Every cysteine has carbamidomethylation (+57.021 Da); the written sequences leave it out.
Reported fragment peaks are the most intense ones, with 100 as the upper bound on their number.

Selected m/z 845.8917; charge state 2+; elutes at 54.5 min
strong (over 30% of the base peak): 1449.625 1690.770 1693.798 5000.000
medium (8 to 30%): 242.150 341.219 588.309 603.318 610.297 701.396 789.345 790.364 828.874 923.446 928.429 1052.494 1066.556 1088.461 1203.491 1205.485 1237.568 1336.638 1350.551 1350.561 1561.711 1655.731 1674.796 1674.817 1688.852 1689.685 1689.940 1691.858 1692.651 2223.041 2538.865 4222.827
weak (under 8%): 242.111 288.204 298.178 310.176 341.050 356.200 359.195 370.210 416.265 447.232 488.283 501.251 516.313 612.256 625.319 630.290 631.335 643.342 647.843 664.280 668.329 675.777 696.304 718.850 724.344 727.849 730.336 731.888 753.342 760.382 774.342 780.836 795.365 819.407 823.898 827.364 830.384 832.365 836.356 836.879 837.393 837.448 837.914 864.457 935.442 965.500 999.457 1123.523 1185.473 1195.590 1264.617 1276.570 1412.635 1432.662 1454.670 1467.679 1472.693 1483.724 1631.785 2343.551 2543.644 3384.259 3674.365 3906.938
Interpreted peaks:
ion	m/z
y2	310.176
y3	447.232
y4	610.297
y5	724.344
y7	928.429
y8	1088.461
y9	1203.491
y10	1350.561
y10^2	675.777
y11	1449.625
y12^2	789.345
b2	242.150
b3	341.219
b4	488.283
b5	603.318
y9-H2O	1185.473
y12-NH3^2	780.836
prec-H2O^2	836.879
prec	1690.770
Assignment: IQVFDCFGNYHYK
Match confidence: 0.99
Could also be: nothing close
Molecular formula: C79H107N19O21S; Precursor error: +4.7 ppm; Cleavages seen: 10 of 12

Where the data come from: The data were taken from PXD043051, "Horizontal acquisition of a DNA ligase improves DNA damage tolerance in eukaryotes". The sample is from Adineta vaga. Conditions of this sample: material: whole animal soluble protein extract. Proteins were proteolysed with trypsin. These spectra were measured on timsTOF Pro.